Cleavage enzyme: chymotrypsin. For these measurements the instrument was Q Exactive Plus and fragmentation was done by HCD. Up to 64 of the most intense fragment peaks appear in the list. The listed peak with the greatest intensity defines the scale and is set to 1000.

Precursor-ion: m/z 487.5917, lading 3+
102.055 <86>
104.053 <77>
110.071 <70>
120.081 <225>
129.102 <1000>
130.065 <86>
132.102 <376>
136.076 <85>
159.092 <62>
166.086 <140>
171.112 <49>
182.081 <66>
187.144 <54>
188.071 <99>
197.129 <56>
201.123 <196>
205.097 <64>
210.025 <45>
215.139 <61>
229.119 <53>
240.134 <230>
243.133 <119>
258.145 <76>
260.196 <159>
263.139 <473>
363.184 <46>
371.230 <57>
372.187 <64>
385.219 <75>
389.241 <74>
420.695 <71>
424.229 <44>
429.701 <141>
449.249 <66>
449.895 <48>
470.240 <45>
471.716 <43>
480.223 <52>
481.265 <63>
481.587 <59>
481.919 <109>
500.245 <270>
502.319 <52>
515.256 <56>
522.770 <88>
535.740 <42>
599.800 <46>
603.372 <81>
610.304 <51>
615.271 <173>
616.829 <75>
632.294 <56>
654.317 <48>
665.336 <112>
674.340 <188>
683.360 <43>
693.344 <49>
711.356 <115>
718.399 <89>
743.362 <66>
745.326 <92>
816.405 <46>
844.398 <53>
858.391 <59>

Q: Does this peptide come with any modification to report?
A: Negative.

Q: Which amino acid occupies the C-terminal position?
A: The residue is leucine or isoleucine (L/I).

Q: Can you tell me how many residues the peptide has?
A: A total of 12 residues.

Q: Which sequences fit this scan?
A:
* DLRDDKDTIEKL, probability 99%

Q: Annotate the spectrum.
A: 102.06 E immonium, 132.10 y1, 201.12 a2, 229.12 b2, 260.20 y2, 363.18 b6-H2O++, 371.23 y3-H2O, 372.19 b6++, 385.22 b3, 389.24 y3, 420.70 b7-H2O++, 429.70 b7++, 449.25 y11+++, 471.72 b8-NH3++, 480.22 b8++, 481.27 y8++, 481.59 parent-H2O+++, 481.92 parent-NH3+++, 500.25 b4, 502.32 y4, 515.26 int RDDK, 603.37 y5, 615.27 b5, 616.83 y10++, 665.34 b11++, 718.40 y6, 743.36 b6, 858.39 b7